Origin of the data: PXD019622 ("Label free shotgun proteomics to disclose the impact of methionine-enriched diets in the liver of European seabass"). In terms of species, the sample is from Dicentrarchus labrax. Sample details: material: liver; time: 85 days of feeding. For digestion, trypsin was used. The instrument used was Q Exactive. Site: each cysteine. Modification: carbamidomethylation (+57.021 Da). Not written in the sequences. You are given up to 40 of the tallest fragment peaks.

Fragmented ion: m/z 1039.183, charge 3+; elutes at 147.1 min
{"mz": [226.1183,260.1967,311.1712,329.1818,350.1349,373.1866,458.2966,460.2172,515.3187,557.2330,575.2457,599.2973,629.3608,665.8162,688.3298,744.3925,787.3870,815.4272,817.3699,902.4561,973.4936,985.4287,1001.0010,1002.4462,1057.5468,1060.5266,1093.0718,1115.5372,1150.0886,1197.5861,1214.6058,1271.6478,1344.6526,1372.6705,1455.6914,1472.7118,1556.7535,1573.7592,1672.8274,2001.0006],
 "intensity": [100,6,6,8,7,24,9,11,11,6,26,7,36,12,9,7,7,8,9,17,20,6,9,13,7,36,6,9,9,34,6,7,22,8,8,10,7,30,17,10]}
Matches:
#1 PQFSDLENAINTLVTQFHSASADNGPTLK - 99%
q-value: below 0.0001; Protein: S100/CaBP-9k-type calcium binding subdomain domain-containing protein (s100v2, A0A8P4G8D6); Position in protein: 16-44; Organism: Dicentrarchus labrax; Observed mass: 3114.527 Da; Order not shown by the fragments: P1-Q2, N11-L13, P26-T27, L28-K29
Assignments:
- b2, 226.12
- y2, 260.20
- INT-18 internal, 311.17
- INT internal, 329.18
- FSD internal, 350.13
- b3, 373.19
- y4, 458.30
- b4, 460.22
- y5, 515.32
- b5-18, 557.23
- b5, 575.25
- y12^2, 599.30
- y6, 629.36
- b6, 688.33
- y7, 744.39
- y15^2, 787.39
- y8, 815.43
- b7, 817.37
- y9, 902.46
- y10, 973.49
- b9-17, 985.43
- y19^2, 1001.00
- b9, 1002.45
- y20^2, 1057.55
- y11, 1060.53
- y21^2, 1093.07
- b10, 1115.54
- y22^2, 1150.09
- y12, 1197.59
- y23^2, 1214.61
- y13, 1344.65
- y14-17, 1455.69
- y14, 1472.71
- y15, 1573.76
- y16, 1672.83
- y19, 2001.00